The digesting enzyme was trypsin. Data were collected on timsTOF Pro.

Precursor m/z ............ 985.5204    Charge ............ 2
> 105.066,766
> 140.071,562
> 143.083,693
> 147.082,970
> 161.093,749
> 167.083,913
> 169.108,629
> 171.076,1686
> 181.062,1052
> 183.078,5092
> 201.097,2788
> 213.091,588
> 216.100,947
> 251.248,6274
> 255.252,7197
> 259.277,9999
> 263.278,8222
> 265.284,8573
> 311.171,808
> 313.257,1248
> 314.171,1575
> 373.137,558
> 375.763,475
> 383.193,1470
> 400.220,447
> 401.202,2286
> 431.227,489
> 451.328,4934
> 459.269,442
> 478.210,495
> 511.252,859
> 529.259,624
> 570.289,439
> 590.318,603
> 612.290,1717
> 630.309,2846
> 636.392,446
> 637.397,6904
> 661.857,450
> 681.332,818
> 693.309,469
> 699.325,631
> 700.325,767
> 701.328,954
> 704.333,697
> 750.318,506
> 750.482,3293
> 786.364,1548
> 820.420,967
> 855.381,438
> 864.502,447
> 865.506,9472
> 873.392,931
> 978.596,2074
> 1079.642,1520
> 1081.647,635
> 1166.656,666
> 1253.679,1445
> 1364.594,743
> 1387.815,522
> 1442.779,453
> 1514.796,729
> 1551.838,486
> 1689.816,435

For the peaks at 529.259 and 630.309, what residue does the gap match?
The residue mass of threonine (T) is 101.048, which matches the gap of 101.050.

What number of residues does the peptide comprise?
Residue count: 15.

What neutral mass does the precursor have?
First m/z − 1.00728, then × 2: 1969.026 Da.

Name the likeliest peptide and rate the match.
[Acetyl]-SALSQTSSSTLDLWK[TMTpro] (confident)

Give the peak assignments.
y4	865.506
y2	637.397
b2-18	183.078
y3	750.482
b6	630.309
b4	401.202
y5	978.596
b6-18	612.290
b3	314.171
b8-18	786.364
y6	1079.642
b4-18	383.193
y12-17^2	820.420
b9-18	873.392
b5-18	511.252
b7-18	699.325
b5	529.259
y11-18	1551.838
internal ALSQ	400.220